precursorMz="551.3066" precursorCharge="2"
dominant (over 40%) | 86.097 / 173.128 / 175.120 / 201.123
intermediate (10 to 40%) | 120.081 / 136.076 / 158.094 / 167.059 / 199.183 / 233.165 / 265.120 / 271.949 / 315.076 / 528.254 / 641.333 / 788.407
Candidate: TVLFITHDR (near certain, 99%)
Molecular formula: C50H80N14O14
Calculated mass: 1100.5978 Da
Precursor mass error: +0.7 ppm
Intensity explained: 78%
Bond coverage: 5 of 8
Protein match: ABC transporter, ATP-binding protein (SP_1553, A0A0H2UR20)
Protein's organism: Streptococcus pneumoniae
Marked peaks:
ion	m/z
immonium L/I	86.097
immonium F	120.081
y1-NH3	158.094
a2	173.128
y1	175.120
b2	201.123
y4	528.254
y5	641.333
y6	788.407

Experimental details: The sample analysed here came from Streptococcus pneumoniae TIGR4. Recorded for this sample: strain: TIGR4; material: purified 70S ribosome; extract: in-gel trypsin digest, three gel slices. The sample was digested using trypsin. The peptides were measured on Q Exactive HF.